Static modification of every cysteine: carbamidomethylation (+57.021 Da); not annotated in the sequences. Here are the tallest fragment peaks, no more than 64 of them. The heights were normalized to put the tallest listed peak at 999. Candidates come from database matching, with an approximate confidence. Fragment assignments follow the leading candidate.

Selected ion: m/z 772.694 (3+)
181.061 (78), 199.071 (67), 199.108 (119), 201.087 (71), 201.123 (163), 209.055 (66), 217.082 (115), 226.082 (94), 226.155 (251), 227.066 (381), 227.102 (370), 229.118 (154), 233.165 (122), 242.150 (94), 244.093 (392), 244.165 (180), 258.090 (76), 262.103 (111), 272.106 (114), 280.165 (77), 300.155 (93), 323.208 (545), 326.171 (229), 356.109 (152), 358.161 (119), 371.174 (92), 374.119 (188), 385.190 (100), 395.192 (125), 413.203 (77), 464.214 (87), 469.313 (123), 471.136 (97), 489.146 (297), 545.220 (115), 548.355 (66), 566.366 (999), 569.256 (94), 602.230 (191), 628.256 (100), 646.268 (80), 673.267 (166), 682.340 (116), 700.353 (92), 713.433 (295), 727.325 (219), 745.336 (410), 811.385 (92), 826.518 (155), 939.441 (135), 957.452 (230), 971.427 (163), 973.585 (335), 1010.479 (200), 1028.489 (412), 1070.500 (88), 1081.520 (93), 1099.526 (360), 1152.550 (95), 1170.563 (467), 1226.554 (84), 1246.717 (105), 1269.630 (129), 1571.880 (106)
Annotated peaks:
262.103,y2
201.087,b2
700.353,b6
957.452,b8
1028.489,b9
1099.526,b10
1170.563,b11
1269.630,b12
244.093,y2-H2O
358.161,y3-NH3
602.230,y5-NH3
569.256,b5-H2O
682.340,b6-H2O
811.385,b7-H2O
939.441,b8-H2O
1010.479,b9-H2O
1081.520,b10-H2O
1152.550,b11-H2O
242.150,int. AAV
300.155,int. AID
356.109,int. DEE-H2O
374.119,int. DEE
489.146,int. DEED
Ranked matches:
1. EAEKELEQAAAVAIDEEDIEN: highly likely, 90%
Calculated mass: 2315.0652 Da; Bond coverage: 8 of 20; Source protein: GTP-binding nuclear protein Ran (P38545); Precursor neutral mass: 2315.060 Da; Order not fixed by the main ion series: E1-A2, E3-L6, E7-Q8, A13-I19, E20-N21

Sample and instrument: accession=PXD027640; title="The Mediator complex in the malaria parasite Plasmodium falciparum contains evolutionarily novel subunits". Organism of origin: Plasmodium falciparum 3D7. The protease used was trypsin. Measurements were performed with Q Exactive as the instrument.